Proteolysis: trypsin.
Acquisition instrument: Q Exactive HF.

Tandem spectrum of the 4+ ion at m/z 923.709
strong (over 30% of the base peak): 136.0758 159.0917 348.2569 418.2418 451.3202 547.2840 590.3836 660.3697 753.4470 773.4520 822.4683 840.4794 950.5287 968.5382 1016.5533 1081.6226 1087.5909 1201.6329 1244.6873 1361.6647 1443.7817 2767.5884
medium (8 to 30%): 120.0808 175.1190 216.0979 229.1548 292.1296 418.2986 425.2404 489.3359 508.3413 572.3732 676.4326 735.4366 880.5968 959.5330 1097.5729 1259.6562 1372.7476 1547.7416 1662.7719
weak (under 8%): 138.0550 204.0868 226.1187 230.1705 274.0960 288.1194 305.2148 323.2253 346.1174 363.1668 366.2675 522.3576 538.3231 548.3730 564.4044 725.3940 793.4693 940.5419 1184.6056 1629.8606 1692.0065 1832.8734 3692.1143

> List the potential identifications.
[+304.2071]-LATYSQLYQAWTEGLDWC[+57.0215]NAGWLLEGSVR 0.99

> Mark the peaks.
175.1190: y1, 418.2418: y4, 547.2840: y5, 660.3697: y6, 773.4520: y7, 959.5330: y8, 1016.5533: y9, 1087.5909: y10, 1201.6329: y11, 1361.6647: y12, 1547.7416: y13, 1662.7719: y14, 1832.8734: y16, 418.2986: b1, 489.3359: b2, 590.3836: b3, 753.4470: b4, 840.4794: b5, 968.5382: b6, 1081.6226: b7, 1244.6873: b8, 1372.7476: b9, 1443.7817: b10, 1629.8606: b11, 1184.6056: y11-NH3, 572.3732: b3-H2O, 735.4366: b4-H2O, 822.4683: b5-H2O, 950.5287: b6-H2O, 940.5419: a6, 216.0979: internal SQ, 288.1194: internal TEG, 292.1296: internal YQ, 346.1174: internal C[+57.0215]NA, 363.1668: internal YQA, 136.0758: imm. Y, 159.0917: imm. W, 305.2148: cleaved tag

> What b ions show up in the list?
b1, b2, b3, b4, b5, b6, b7, b8, b9, b10 and b11.

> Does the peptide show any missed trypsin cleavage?
No, none.